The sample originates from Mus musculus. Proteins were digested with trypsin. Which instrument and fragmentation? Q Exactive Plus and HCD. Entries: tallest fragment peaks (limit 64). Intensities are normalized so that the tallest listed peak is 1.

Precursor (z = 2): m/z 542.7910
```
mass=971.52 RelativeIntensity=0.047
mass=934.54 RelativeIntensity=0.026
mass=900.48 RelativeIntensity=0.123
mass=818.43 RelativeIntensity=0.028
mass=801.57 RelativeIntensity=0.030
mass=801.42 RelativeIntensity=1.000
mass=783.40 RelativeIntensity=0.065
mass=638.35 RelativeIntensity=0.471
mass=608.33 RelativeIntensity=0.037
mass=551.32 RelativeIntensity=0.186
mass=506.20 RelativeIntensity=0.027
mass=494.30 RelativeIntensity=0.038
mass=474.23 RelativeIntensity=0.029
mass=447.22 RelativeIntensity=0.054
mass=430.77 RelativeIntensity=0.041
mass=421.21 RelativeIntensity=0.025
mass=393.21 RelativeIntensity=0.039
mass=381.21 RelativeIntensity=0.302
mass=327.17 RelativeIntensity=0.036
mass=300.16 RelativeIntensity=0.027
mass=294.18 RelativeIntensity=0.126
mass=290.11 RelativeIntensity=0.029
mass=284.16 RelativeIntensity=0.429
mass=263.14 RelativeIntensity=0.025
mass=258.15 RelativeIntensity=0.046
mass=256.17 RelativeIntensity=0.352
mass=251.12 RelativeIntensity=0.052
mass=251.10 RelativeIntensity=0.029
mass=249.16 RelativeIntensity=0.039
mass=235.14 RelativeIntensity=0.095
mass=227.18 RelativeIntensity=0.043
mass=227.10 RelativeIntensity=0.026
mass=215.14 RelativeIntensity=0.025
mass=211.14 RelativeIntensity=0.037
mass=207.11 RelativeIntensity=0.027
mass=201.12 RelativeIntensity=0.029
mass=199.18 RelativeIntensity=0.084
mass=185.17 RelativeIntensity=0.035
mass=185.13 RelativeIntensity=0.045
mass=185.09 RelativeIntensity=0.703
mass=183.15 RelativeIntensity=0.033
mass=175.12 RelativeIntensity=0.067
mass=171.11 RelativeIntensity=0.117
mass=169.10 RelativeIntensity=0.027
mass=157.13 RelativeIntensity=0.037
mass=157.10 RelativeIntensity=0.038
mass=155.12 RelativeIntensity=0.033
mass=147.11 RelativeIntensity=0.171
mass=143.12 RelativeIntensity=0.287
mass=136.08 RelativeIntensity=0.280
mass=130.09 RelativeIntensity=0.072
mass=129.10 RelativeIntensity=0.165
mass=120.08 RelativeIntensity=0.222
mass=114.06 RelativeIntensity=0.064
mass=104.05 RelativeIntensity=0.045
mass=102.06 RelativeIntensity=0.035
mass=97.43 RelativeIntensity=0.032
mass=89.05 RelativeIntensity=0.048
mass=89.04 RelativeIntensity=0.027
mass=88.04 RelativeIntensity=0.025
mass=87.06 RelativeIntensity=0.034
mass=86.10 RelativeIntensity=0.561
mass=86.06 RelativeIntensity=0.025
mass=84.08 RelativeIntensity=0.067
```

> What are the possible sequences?
(ac)-AAVYSGISFK (prob. 0.99)

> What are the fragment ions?
y1 = 147.11, y2 = 294.18, y3 = 381.21, y4 = 494.30, y5 = 551.32, y6 = 638.35, y7 = 801.42, y8 = 900.48, y9 = 971.52, b1 = 114.06, b2 = 185.09, b3 = 284.16, b4 = 447.22, y1-18 = 129.10, y1-17 = 130.09, y7-18 = 783.40, a1 = 86.06, a2 = 157.10, a3 = 256.17, int(AV-28) = 143.12, int(AV) = 171.11, int(IS) = 201.12, int(VY-28) = 235.14, int(SGI) = 258.15, int(VY) = 263.14, int(AVYS) = 421.21, imm(K-17) = 84.08, imm(L/I) = 86.10, imm(F) = 120.08, imm(Y) = 136.08

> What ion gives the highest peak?
The ion observed at m/z 801.42 is y7. It represents the last 7 residues (YSGISFK), charge 1+.

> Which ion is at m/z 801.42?
m/z 801.42: y7, the last 7 residues (YSGISFK), charge 1+.

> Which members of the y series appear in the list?
y1, y2, y3, y4, y5, y6, y7, y8 and y9.